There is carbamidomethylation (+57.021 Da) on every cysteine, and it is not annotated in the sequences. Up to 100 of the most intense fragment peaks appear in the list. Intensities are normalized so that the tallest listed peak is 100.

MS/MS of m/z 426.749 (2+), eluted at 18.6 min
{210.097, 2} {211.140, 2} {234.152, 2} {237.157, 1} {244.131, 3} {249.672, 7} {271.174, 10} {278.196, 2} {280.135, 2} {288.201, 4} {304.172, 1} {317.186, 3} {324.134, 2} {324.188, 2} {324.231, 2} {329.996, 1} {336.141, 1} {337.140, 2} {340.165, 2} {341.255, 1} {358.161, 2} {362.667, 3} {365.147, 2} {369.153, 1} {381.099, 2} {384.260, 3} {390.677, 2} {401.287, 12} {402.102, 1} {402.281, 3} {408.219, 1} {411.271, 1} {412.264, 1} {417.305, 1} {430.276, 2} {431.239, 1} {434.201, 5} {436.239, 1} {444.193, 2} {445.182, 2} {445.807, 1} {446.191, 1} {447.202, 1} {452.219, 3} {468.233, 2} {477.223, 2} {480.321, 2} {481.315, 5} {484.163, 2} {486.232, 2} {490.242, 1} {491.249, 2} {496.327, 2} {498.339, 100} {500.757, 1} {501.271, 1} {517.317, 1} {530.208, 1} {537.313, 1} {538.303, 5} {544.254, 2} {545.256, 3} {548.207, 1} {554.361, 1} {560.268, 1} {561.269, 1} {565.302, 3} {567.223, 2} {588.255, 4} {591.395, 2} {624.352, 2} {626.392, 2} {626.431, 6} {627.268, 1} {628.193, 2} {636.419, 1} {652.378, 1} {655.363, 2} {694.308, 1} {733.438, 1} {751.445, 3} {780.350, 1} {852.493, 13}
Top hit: (ac)-SQPPILR
Confidence: low
Observed mass: 851.483 Da
Fragment annotation:
y4++ 249.672
y2-NH3 271.174
y2 288.201
y3-NH3 384.260
y3 401.287
b4-H2O 434.201
b4 452.219
y4-NH3 481.315
y4 498.339
b5 565.302
parent 852.493

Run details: Organism: Caulobacter vibrioides NA1000. The protease used was trypsin. Measured on timsTOF Pro.